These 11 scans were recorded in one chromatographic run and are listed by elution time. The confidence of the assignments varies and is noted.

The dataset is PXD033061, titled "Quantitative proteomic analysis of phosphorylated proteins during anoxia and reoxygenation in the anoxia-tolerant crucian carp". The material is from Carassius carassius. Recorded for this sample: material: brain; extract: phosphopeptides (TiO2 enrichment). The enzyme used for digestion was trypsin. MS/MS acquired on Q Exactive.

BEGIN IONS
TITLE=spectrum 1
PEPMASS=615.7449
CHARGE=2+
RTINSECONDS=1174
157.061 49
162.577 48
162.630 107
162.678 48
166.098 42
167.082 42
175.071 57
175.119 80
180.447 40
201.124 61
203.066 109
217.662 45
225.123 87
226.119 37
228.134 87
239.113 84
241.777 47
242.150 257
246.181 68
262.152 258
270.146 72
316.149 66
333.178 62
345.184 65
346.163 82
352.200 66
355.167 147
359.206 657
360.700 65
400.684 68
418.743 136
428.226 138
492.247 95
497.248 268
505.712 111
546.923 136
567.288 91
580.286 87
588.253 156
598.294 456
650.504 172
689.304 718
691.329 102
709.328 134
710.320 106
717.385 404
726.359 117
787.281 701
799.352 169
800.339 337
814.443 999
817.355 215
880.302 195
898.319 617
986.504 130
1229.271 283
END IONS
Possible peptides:
  SDIQTC[Carbamidomethyl]S[Phospho]PSR, 0.99
Peaks accounted for: 175.071 = a2, 175.119 = y1, 203.066 = b2, 262.152 = y2, 316.149 = b3, 359.206 = y3, 428.226 = y4-98, 505.712 = y8-18^2+, 588.253 = y5-98, 689.304 = y6-98, 787.281 = y6, 817.355 = y7-98, 898.319 = y7-17

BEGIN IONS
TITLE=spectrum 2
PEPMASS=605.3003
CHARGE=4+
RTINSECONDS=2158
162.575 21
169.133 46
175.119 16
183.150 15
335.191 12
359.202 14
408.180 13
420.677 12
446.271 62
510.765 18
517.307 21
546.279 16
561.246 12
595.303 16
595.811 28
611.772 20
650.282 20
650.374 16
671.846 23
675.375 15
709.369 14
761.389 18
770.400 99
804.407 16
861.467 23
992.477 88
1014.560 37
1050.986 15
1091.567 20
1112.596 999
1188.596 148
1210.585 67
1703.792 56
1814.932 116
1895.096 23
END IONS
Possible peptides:
  QNS[Phospho]PNANKENVKPIEASASIAR, 0.90
Peaks accounted for: 175.119 = y1, 446.271 = y4, 517.307 = y5, 675.375 = y7, 804.407 = y8, 1014.560 = y10

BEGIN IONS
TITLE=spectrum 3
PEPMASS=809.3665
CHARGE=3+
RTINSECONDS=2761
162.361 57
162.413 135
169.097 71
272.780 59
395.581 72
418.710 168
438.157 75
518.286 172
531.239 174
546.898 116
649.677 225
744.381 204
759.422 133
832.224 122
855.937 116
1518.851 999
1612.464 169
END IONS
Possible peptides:
  APSSVDLEIQSEGTST[Phospho]PEPHHK, 0.25
  APSSVDLEIQSEGTS[Phospho]TPEPHHK, 0.10
  APSSVDLEIQS[Phospho]EGTSTPEPHHK, 0.10
  APS[Phospho]SVDLEIQSEGTSTPEPHHK, 0.05
The fragments leave the site open.
Peaks accounted for, assuming the first: 169.097 = b2, 518.286 = y4, 744.381 = y6

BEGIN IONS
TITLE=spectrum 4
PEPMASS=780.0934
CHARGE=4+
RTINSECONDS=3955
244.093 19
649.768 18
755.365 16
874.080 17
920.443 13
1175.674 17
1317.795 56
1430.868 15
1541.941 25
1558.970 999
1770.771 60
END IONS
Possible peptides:
  DQGTS[Phospho]TSHLNLISGGHMETASSAADHDGIK, 0.15
  DQGTSTS[Phospho]HLNLISGGHMETASSAADHDGIK, 0.15
  DQGT[Phospho]STSHLNLISGGHMETASSAADHDGIK, 0.10
  DQGTST[Phospho]SHLNLISGGHMETASSAADHDGIK, 0.10
The fragments leave the site open.
Peaks accounted for, assuming the first: 244.093 = b2, 755.365 = y7, 1770.771 = y18

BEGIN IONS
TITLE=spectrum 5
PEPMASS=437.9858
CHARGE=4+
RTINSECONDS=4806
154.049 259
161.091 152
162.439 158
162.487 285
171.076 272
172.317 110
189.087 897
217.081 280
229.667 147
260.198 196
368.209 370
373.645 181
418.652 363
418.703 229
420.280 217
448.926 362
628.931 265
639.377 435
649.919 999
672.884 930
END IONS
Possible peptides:
  SESTPGKYFIEHIIK, 0.90
Peaks accounted for: 189.087 = a2, 217.081 = b2, 260.198 = y2, 448.926 = y11^3+, 639.377 = y5, 672.884 = y11^2+

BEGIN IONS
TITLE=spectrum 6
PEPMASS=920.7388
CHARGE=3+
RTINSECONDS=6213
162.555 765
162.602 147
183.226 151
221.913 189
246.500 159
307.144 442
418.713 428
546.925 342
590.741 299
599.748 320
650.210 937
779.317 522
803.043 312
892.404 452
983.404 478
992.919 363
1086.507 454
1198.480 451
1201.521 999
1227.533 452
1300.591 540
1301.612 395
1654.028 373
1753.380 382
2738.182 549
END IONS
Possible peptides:
  DRC[Carbamidomethyl]EAFGFNTYVVDGHDVEELC[Carbamidomethyl]K, 0.90
Peaks accounted for: 307.144 = y2, 590.741 = b10-18^2+, 599.748 = b10^2+, 779.317 = b6, 892.404 = y7, 983.404 = b8, 1086.507 = y9, 1198.480 = b10, 1201.521 = y10, 1227.533 = b21^2+, 1300.591 = y11

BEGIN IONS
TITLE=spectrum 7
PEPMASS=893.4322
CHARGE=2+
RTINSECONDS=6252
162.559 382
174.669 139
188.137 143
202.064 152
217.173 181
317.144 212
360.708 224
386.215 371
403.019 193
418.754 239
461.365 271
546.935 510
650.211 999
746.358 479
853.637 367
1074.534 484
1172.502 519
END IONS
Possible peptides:
  TSQALLSQLYQS[Phospho]PNR, 0.90
Peaks accounted for: 317.144 = b3, 386.215 = y3, 746.358 = y6-98, 1074.534 = y9-98, 1172.502 = y9

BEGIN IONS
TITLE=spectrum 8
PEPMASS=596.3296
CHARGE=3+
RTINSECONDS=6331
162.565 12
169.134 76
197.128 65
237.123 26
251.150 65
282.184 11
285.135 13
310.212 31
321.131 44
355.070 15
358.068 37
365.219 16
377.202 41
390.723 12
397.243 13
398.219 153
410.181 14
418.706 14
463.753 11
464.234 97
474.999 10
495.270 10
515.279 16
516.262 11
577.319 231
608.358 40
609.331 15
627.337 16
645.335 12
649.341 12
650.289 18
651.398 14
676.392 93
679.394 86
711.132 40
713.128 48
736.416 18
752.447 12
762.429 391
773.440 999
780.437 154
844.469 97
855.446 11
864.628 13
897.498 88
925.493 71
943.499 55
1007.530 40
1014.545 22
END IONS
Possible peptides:
  IHFPLATYAPVISTEK, 0.99
Peaks accounted for: 169.134 = internal-PV-28, 197.128 = internal-PV, 251.150 = b2, 285.135 = internal-HF, 310.212 = internal-PVI, 377.202 = y3, 390.723 = b7^2+, 397.243 = internal-PVIS, 398.219 = b3, 464.234 = y4, 495.270 = b4, 577.319 = y5, 608.358 = b5, 627.337 = internal-PVISTE, 651.398 = a6, 676.392 = y6, 679.394 = b6, 752.447 = a7, 762.429 = b7-18, 773.440 = y7, 780.437 = b7, 844.469 = y8, 925.493 = b8-18, 943.499 = b8, 1007.530 = y9, 1014.545 = b9

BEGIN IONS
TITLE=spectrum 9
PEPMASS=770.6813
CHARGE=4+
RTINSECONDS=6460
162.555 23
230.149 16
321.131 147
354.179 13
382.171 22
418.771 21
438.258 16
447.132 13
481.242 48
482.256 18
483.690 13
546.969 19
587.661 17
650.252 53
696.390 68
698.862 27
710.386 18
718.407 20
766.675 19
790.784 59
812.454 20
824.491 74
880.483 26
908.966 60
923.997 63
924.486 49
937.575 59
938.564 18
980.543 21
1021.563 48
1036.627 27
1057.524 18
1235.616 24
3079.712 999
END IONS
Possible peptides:
  [Gln->pyro-Glu]-QVGNVTKPTIVISHEDDKVVIKTLSTFK, 0.90
Peaks accounted for: 354.179 = a4, 382.171 = b4, 481.242 = b5, 482.256 = y4, 696.390 = y6, 710.386 = b7, 790.784 = y21^3+, 824.491 = y7, 880.483 = y15^2+, 908.966 = b17^2+, 923.997 = y16^2+, 937.575 = y8, 980.543 = y17^2+, 1021.563 = b10, 1036.627 = y9, 3079.712 = precursor

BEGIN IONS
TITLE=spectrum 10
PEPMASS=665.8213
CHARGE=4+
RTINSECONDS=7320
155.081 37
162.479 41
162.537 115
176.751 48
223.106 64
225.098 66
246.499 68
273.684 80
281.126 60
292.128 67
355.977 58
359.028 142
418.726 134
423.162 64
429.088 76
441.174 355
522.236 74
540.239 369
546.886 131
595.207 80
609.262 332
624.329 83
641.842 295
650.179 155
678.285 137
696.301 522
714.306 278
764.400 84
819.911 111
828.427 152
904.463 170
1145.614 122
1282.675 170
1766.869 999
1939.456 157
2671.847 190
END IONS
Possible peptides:
  HSTDVSSYQEMIHQLENDLKGTK, 0.90
Peaks accounted for: 225.098 = b2, 273.684 = y5^2+, 292.128 = internal-YQ, 423.162 = b4-18, 441.174 = b4, 522.236 = b5-18, 540.239 = b5, 609.262 = b6-18, 641.842 = y11^2+, 696.301 = b7-18, 714.306 = b7, 819.911 = y14-17^2+, 828.427 = y14^2+, 1145.614 = y10, 1282.675 = y11, 1766.869 = y15-17

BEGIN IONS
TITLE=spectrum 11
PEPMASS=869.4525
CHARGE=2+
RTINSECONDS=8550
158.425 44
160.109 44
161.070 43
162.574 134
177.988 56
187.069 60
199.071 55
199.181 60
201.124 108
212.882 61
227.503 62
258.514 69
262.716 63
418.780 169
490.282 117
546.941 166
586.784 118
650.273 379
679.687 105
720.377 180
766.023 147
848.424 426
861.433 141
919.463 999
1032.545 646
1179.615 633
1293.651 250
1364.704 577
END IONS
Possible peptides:
  ILM[Oxidation]ANFLAQTEALMR, 0.99
Peaks accounted for: 199.181 = a2, 490.282 = y4, 720.377 = y6, 848.424 = y7, 919.463 = y8, 1032.545 = y9, 1179.615 = y10, 1293.651 = y11, 1364.704 = y12